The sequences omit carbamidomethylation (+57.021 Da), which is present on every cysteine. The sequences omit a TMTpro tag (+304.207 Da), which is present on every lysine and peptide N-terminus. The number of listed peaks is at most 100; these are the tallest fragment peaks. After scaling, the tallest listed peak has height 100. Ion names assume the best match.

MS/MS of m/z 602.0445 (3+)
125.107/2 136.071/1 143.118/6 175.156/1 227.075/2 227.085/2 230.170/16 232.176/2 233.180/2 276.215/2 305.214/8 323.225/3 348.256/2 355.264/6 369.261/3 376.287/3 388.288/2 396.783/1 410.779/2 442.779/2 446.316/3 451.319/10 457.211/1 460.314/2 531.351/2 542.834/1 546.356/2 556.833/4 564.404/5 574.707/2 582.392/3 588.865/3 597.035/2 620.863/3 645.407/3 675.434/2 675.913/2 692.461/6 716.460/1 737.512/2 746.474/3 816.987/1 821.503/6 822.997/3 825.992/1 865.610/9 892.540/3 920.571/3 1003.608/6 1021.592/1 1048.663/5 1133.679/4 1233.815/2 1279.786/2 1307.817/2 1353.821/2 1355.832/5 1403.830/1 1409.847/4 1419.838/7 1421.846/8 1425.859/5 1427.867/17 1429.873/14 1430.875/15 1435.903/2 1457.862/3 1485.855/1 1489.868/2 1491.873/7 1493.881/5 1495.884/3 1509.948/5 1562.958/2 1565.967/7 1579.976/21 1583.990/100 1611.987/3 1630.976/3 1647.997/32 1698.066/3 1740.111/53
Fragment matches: 451.319 is y1 +K | 564.404 is y2 +L | 692.461 is y3 +Q | 821.503 is y4 +E | 920.571 is y5 +V | 737.512 is b1 +K | 369.261 is b1(2+) | 442.779 is b2(2+) +M[+15.9949] | 556.833 is b4(2+) +VE | 620.863 is b5(2+) +Q | 675.434 is y3-NH3 | 1003.608 is y6-CH4SO | 1048.663 is b4-CH4SO | 305.214 is whole tag
Candidate: KM[+15.9949]VEQLK, 90%
Mods: oxidation on M2
Formula: C62[13C]21H145N13[15N]6O21S
Calculated mass: 1803.1110 Da
Error: +0.4 ppm
Intensity explained: 13%
Measured neutral mass: 1803.112 Da

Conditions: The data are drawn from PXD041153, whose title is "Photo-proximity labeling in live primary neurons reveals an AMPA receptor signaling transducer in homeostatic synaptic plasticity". Material from Rattus norvegicus was analysed. The proteins had been digested by trypsin. The instrument in this experiment was Orbitrap Exploris 480. Multiply charged fragments may be listed at their singly charged m/z, since the data were charge-deconvoluted.